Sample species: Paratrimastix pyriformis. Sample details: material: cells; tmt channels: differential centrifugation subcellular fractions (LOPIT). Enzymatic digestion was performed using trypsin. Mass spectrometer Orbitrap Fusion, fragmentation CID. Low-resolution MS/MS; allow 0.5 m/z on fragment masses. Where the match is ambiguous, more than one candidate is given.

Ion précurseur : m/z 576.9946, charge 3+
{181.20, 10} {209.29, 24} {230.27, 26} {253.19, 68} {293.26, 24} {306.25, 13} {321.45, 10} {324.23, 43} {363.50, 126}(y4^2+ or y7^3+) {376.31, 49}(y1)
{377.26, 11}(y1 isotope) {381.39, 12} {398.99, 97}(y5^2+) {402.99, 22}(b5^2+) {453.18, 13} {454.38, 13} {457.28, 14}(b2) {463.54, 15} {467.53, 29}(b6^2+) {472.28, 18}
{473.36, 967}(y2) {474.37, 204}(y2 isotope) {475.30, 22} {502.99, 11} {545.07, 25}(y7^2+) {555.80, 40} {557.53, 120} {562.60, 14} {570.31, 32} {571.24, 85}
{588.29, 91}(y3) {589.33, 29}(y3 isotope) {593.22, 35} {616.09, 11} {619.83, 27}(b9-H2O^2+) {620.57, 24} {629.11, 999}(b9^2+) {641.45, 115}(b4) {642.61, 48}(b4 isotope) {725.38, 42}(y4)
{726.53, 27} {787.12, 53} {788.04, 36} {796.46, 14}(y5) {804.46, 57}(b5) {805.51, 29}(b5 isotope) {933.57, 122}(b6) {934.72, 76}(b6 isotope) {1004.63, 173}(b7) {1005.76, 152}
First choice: [TMT6plex]-LNLAYEAHDPK[TMT6plex] (very high, 99%)
Formula: C73[13C]8H127N17[15N]2O22
Calculated mass: 1727.9612 Da
Mass error: +0.4 ppm
Explained intensity: 78%
Backbone bonds with an ion: 8 of 10
Taxon: Paratrimastix pyriformis
Measured neutral mass: 1727.962 Da
Order not shown by the fragments: L1-N2, L3-A4